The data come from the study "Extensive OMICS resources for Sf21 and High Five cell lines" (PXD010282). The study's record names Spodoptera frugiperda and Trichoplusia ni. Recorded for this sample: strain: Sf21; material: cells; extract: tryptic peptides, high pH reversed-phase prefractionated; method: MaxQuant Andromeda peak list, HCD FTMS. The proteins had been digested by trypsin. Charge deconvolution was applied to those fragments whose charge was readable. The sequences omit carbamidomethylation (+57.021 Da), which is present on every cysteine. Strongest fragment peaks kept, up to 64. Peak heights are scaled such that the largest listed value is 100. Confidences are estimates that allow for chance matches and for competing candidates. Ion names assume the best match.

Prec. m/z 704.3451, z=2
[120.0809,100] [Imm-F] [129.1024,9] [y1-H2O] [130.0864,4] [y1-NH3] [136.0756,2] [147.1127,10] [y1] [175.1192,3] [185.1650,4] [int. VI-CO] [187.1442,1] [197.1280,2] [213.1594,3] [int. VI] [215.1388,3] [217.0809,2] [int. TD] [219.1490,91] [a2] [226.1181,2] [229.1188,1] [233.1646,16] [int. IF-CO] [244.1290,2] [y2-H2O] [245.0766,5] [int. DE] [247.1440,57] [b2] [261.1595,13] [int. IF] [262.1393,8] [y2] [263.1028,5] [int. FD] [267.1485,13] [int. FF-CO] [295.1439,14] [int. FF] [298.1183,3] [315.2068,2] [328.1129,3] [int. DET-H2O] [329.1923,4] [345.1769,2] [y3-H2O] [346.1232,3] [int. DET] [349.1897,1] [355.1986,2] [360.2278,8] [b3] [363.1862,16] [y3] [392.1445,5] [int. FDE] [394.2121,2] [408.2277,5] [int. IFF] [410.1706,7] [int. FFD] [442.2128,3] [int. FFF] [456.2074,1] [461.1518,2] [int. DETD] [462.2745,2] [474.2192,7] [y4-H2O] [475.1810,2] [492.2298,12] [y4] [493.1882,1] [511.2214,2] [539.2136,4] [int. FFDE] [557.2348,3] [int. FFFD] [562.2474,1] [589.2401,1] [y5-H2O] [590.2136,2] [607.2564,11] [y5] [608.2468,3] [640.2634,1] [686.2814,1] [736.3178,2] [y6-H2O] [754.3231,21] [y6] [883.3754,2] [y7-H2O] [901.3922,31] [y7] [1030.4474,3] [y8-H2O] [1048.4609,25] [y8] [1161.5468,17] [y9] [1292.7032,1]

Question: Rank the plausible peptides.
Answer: FVIFFFDETDK
Confidence: very strong, 99%
Other contenders: n/a

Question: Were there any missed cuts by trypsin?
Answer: No.

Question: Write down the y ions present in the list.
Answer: y1, y2, y3, y4, y5, y6, y7, y8 and y9.